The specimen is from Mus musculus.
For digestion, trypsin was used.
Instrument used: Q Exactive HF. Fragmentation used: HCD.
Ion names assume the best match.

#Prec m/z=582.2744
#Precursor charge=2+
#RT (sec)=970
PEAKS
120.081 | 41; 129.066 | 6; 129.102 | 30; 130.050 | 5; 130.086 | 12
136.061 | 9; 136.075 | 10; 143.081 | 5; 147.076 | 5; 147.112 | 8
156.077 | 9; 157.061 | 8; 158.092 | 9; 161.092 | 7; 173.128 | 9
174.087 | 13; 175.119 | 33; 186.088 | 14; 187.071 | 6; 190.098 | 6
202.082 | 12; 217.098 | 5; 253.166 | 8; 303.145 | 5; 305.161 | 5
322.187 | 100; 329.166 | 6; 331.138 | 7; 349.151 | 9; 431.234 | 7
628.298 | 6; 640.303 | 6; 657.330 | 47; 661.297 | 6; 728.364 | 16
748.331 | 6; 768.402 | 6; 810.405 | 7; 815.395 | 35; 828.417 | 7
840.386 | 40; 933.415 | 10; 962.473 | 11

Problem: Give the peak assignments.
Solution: {"175.12": "y1", "431.23": "y3", "657.33": "y5", "329.17": "y5++", "728.36": "y6", "815.40": "y7", "962.47": "y8", "202.08": "b2", "349.15": "b3", "158.09": "y1-NH3", "640.30": "y5-NH3", "331.14": "b3-H2O", "174.09": "a2", "120.08": "imm. F"}

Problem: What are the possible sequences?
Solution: NSFSAPEQQR (99%)

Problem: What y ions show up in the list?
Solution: y1, y3, y5, y6, y7 and y8.

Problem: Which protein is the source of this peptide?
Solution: Catalase (Cat, P24270), residues 407 to 416.